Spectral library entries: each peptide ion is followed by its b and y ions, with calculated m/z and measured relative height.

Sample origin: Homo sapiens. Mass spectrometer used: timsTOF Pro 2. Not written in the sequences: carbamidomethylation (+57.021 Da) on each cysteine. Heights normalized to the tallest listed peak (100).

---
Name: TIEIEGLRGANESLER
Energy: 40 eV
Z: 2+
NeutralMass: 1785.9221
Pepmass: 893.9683
mz_array: [344.182, 417.246, 504.278, 818.400, 875.422, 912.515, 1040.573, 1154.616, 1370.691, 1483.775]
intensity_array: [42, 74, 96, 58, 47, 91, 42, 66, 100, 21]
assignment: ["b3", "y3", "y4", "y7", "y8", "b8", "b10", "b11", "b13", "b14"]

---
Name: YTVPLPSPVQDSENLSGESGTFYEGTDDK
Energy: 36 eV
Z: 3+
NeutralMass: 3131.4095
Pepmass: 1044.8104
mz_array: [377.167, 461.239, 535.236, 538.233, 574.324, 664.278, 671.376, 674.781, 703.291, 746.807, 758.408, 803.349, 827.342, 860.371, 954.529, 974.410, 1025.922, 1075.458, 1089.951, 1132.479, 1188.011, 1197.615, 1219.511, 1231.527, 1280.054, 1348.554, 1385.122, 1405.575, 1492.607]
intensity_array: [45, 40, 55, 66, 61, 70, 36, 52, 46, 26, 69, 26, 49, 41, 32, 20, 40, 66, 32, 26, 44, 23, 66, 100, 20, 9, 52, 85, 9]
assignment: ["y3", "b4", "y5", "y9^2", "b5", "y6", "b6", "y12^2", "y13^2", "y14^2", "b7", "y15^2", "y7", "y16^2", "b9", "y8", "y19^2", "y9", "y20^2", "y10", "y22^2", "b11", "y11", "y23^2", "y24^2", "y12", "y26^2", "y13", "y14"]

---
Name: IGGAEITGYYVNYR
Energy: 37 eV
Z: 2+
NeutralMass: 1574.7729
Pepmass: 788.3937
mz_array: [299.171, 338.182, 428.214, 452.225, 541.298, 551.294, 642.346, 699.367, 714.357, 862.430, 877.420, 934.442, 1035.489, 1148.573, 1277.616, 1348.653, 1405.675, 1462.696]
intensity_array: [34, 35, 100, 85, 11, 46, 78, 50, 63, 77, 56, 93, 63, 42, 40, 42, 45, 55]
assignment: ["b4", "y2", "b5", "y3", "b6", "y4", "b7", "b8", "y5", "b9", "y6", "y7", "y8", "y9", "y10", "y11", "y12", "y13"]

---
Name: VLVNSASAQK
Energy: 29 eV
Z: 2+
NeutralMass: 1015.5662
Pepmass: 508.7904
mz_array: [213.160, 275.171, 312.228, 346.208, 426.271, 433.241, 504.278, 513.303, 591.310, 705.353, 742.409, 804.421, 917.505]
intensity_array: [31, 15, 11, 7, 6, 24, 11, 8, 45, 100, 9, 97, 25]
assignment: ["b2", "y2", "b3", "y3", "b4", "y4", "y5", "b5", "y6", "y7", "b8", "y8", "y9"]

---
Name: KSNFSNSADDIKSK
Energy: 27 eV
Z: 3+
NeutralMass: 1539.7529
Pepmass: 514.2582
mz_array: [234.145, 353.193, 362.240, 475.324, 477.246, 489.249, 564.278, 590.351, 606.299, 678.321, 705.378, 706.836, 765.353, 776.415, 836.390, 863.447, 977.490, 1064.522, 1066.444, 1179.528]
intensity_array: [71, 79, 42, 100, 46, 51, 41, 28, 74, 38, 73, 61, 24, 46, 15, 74, 22, 9, 34, 19]
assignment: ["y2", "y6^2", "y3", "y4", "b4", "y9^2", "b5", "y5", "y11^2", "b6", "y6", "y13^2", "b7", "y7", "b8", "y8", "y9", "y10", "b10", "b11"]

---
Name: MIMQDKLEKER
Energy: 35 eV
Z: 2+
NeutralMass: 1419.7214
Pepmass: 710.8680
mz_array: [376.172, 432.257, 561.299, 619.258, 674.383, 802.478, 860.437, 917.505, 989.479, 1045.564, 1176.604, 1246.617, 1289.688]
intensity_array: [39, 33, 25, 21, 81, 100, 9, 54, 26, 20, 57, 42, 41]
assignment: ["b3", "y3", "y4", "b5", "y5", "y6", "b7", "y7", "b8", "y8", "y9", "b10", "y10"]

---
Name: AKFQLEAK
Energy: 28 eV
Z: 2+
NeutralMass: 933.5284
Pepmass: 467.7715
mz_array: [200.139, 218.150, 347.193, 347.208, 460.277, 475.266, 588.335, 588.350, 717.393, 735.404, 788.430, 863.499]
intensity_array: [8, 13, 12, 11, 14, 8, 43, 12, 17, 100, 11, 10]
assignment: ["b2", "y2", "y3", "b3", "y4", "b4", "y5", "b5", "b6", "y6", "b7", "y7"]

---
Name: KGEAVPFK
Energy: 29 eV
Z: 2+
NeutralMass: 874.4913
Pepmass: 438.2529
mz_array: [294.181, 315.166, 386.203, 391.234, 485.272, 490.302, 561.340, 582.325, 690.382, 729.393, 747.404]
intensity_array: [29, 14, 26, 100, 58, 22, 6, 23, 17, 36, 71]
assignment: ["y2", "b3", "b4", "y3", "b5", "y4", "y5", "b6", "y6", "b7", "y7"]

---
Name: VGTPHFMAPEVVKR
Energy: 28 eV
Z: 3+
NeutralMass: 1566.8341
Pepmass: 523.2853
mz_array: [258.145, 364.227, 399.745, 402.282, 465.266, 492.257, 501.351, 534.253, 538.800, 607.329, 630.393, 633.321, 639.325, 655.856, 697.368, 706.379, 727.446, 734.890, 770.365, 798.483, 841.403, 929.524, 1067.498, 1076.592]
intensity_array: [33, 40, 38, 11, 38, 21, 57, 27, 70, 28, 79, 18, 16, 66, 31, 34, 72, 100, 23, 22, 39, 47, 22, 21]
assignment: ["b3", "y6^2", "y7^2", "y3", "y8^2", "b5", "y4", "b10^2", "y9^2", "y10^2", "y5", "b12^2", "b6", "y11^2", "b13^2", "y12^2", "y6", "y13^2", "b7", "y7", "b8", "y8", "b10", "y9"]

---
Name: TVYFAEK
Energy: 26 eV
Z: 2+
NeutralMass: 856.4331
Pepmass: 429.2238
mz_array: [201.123, 276.155, 347.193, 364.187, 494.261, 582.292, 657.324, 756.393]
intensity_array: [2, 5, 13, 1, 17, 1, 100, 13]
assignment: ["b2", "y2", "y3", "b3", "y4", "b5", "y5", "y6"]

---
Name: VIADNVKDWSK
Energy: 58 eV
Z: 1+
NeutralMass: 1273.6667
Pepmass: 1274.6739
mz_array: [420.224, 513.267, 535.251, 612.335, 663.346, 740.430, 762.414, 855.457, 876.457, 991.484, 1041.536, 1062.521, 1128.568]
intensity_array: [100, 57, 58, 38, 51, 41, 78, 59, 86, 53, 85, 67, 84]
assignment: ["y3", "b5", "y4", "b6", "y5", "b7", "y6", "b8", "y7", "y8", "b9", "y9", "b10"]